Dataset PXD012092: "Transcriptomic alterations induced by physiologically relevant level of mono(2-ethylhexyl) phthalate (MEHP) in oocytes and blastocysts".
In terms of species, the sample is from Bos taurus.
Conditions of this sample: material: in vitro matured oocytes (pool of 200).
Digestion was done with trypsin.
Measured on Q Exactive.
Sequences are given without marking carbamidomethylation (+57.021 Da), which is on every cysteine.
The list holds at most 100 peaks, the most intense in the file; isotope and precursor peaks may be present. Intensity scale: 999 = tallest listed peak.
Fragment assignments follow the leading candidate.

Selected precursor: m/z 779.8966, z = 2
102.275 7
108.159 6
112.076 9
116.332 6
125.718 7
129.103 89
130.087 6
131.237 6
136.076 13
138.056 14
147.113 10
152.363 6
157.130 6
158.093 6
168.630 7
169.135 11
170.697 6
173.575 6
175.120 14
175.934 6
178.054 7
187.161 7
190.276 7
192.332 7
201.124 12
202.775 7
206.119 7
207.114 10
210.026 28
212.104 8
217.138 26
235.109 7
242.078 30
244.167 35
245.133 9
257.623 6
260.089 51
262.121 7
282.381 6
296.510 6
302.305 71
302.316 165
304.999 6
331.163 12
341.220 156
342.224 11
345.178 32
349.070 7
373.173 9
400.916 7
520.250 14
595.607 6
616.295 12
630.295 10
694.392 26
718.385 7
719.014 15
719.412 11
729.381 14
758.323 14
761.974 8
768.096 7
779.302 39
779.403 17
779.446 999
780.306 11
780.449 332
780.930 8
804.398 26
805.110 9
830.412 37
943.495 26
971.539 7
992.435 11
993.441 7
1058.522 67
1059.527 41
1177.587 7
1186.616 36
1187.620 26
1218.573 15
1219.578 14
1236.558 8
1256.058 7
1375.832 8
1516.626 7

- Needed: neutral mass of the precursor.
  Evaluating 2 × (m/z − 1.00728) gives 1557.779 Da.

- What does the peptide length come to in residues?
  14 residues long.

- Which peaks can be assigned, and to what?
  147.11 is y1+ +K | 244.17 is y2+ +P | 341.22 is y3+ +P | 630.30 is y5+ +CE | 830.41 is y7+ +TV | 943.50 is y8+ +I | 1058.52 is y9+ +D | 1186.62 is y10+ +K | 260.09 is b3+ +GSD | 373.17 is b4+ +I | 616.30 is b6+ +KD | 729.38 is b7+ +I | 1218.57 is b11+ | 129.10 is y1-H2O+ | 130.09 is y1-NH3+ | 242.08 is b3-H2O+ | 345.18 is a4+ | 342.22 is y3+ 13C | 1059.53 is y9+ 13C | 1187.62 is y10+ 13C | 1219.58 is b11+ 13C

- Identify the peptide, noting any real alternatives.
  GSDIKDITVCEPPK
How sure: firm, 98%